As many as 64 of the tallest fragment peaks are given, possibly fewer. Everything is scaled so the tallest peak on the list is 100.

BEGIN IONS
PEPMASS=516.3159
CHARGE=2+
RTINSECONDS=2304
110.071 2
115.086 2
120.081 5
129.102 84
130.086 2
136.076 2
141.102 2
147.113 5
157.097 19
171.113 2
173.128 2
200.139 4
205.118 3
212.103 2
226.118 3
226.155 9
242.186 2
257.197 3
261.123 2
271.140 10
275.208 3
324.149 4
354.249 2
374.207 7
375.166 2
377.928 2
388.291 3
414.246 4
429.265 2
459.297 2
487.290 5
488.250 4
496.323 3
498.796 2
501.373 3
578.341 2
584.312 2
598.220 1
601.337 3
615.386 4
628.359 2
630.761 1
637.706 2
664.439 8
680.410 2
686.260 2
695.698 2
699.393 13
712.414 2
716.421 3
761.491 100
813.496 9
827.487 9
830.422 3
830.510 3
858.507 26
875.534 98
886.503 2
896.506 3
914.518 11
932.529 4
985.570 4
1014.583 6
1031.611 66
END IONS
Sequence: GVNPYILKK
Confidence in the match: secure, 99%
Alternative assignments: none in contention
Modifications: none | Calculated mass: 1030.6175 Da | Intensity explained: 65% | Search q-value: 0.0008 | Source protein: Ubiquinol-cytochrome c reductase complex assembly factor 1 (UQCC1, Q9NVA1) | Taxon: Homo sapiens | Observed mass: 1030.617 Da | Residues the ladder does not order: G1-V2
Explained peaks:
a2+: 129.102
y1-NH3+: 130.086
immonium Y: 136.076
y1+: 147.113
b2+: 157.097
int NP: 212.103
int LK: 242.186
y2-H2O+: 257.197
int PY: 261.123
b3+: 271.140
y2+: 275.208
int PYI: 374.207
int NPY: 375.166
y3+: 388.291
int PYIL: 487.290
int NPYI: 488.250
y4+: 501.373
int PYILK: 615.386
y5+: 664.439
y6+: 761.491
y7-NH3+: 858.507
y7+: 875.534

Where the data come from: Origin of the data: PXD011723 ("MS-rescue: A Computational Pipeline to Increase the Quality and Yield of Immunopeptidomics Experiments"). The sample was obtained from Homo sapiens. Conditions of this sample: strain: Jurkat; material: cells; health: T-cell acute lymphoblastic leukemia; treatment: lysis with sodium deoxycholate; dose: 0.25% (w/v); extract: HLA class I immunoprecipitation (W6/32); fraction: pooled even fractions. The experiment did not involve protease digestion of the sample. Acquired on Orbitrap Fusion Lumos.